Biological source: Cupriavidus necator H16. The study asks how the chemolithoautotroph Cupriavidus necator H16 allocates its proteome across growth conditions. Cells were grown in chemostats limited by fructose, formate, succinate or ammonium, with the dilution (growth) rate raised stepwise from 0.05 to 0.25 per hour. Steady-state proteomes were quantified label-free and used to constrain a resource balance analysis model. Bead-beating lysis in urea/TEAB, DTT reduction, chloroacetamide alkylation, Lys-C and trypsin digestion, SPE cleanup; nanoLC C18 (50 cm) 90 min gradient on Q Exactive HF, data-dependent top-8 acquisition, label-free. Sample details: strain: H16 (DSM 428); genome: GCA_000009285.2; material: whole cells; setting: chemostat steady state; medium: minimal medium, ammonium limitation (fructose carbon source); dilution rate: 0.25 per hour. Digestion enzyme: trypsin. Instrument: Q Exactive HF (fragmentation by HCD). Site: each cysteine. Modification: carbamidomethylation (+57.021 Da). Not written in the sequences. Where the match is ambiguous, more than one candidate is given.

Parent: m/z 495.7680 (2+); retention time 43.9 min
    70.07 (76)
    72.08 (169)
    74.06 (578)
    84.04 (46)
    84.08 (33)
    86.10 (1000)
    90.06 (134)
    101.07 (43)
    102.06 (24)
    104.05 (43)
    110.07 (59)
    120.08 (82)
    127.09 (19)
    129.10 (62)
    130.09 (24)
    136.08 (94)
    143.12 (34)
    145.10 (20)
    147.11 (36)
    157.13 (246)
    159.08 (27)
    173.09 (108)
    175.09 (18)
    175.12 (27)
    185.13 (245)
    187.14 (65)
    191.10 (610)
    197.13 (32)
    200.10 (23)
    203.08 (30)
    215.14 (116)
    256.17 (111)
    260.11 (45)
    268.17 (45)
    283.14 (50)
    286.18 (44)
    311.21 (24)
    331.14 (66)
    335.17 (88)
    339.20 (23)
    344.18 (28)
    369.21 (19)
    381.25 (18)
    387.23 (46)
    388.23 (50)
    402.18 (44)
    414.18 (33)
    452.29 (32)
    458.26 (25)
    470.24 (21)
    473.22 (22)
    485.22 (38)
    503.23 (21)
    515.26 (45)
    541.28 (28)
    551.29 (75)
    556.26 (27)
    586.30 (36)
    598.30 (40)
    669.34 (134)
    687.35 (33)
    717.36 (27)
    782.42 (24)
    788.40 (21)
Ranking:
  LAAMQATLTA, 99%
Mods: none; Molecular formula: C42H75N11O14S; From protein: ATP synthase subunit delta (atpH, Q0K5M4); Residues: 171-180; Species: Cupriavidus necator; Neutral mass: 989.521 Da; Residues whose order the peaks leave open: L1-A2, M4-Q5
Fragment assignments: 90.06 [y(1)]; 191.10 [y(2)]; 185.13 [b(2)]; 256.17 [b(3)]; 515.26 [b(5)]; 586.30 [b(6)]; 687.35 [b(7)]; 173.09 [y(2)-H2O]; 286.18 [y(3)-H2O]; 387.23 [y(4)-H2O]; 458.26 [y(5)-H2O]; 717.36 [y(7)-H2O]; 788.40 [y(8)-H2O]; 669.34 [b(7)-H2O]; 782.42 [b(8)-H2O]; 157.13 [a(2)]; 175.09 [internal AM-CO]; 187.14 [internal TL-CO]; 197.13 [internal TL-H2O]; 200.10 [internal QA]; 203.08 [internal AM]; 215.14 [internal TL]; 260.11 [internal MQ]; 331.14 [internal AMQ]; 402.18 [internal AAMQ]; 74.06 [imm T]; 84.04 [imm Q-NH3]; 86.10 [imm L/I]; 101.07 [imm Q]; 104.05 [imm M]